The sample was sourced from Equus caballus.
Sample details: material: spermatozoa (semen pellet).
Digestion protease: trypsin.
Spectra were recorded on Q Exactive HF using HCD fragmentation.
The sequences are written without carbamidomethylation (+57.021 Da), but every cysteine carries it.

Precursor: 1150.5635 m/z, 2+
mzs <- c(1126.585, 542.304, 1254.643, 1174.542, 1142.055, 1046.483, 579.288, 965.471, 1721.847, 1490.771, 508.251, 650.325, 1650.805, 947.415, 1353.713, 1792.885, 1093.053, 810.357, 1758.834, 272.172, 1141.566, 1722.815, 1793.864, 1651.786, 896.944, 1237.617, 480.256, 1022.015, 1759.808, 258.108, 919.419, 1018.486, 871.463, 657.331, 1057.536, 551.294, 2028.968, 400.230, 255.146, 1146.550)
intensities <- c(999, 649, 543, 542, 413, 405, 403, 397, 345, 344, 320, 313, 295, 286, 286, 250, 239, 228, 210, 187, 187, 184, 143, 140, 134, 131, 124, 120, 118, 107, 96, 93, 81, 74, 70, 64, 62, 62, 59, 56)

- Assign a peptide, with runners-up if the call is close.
  1. DAALHAACHVQPSATLDAAQPR | firm

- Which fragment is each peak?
  255.146 is y2-NH3; 258.108 is b3; 272.172 is y2; 400.230 is y3; 480.256 is a5; 508.251 is b5; 542.304 is y5; 551.294 is a6; 579.288 is b6; 650.325 is b7; 657.331 is y6; 810.357 is b8; 871.463 is y8; 896.944 is y17++; 919.419 is a9; 947.415 is b9; 965.471 is y18++; 1018.486 is a10; 1022.015 is y19++; 1046.483 is b10; 1057.536 is y20++; 1093.053 is y21++; 1126.585 is y11; 1141.566 is precursor-H2O++; 1142.055 is precursor-NH3++; 1146.550 is a11; 1174.542 is b11; 1237.617 is y12-NH3; 1254.643 is y12; 1353.713 is y13; 1490.771 is y14; 1650.805 is y15; 1721.847 is y16; 1758.834 is b17; 1792.885 is y17; 2028.968 is b20

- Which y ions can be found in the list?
  y2, y3, y5, y6, y8, y11, y12, y13, y14, y15, y16, y17, y18, y19, y20 and y21.

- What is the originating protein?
  Superoxide dismutase [Cu-Zn] (SOD3, A0A9L0SUY6), residues 112 to 133.

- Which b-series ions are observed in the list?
  b3, b5, b6, b7, b8, b9, b10, b11, b17 and b20.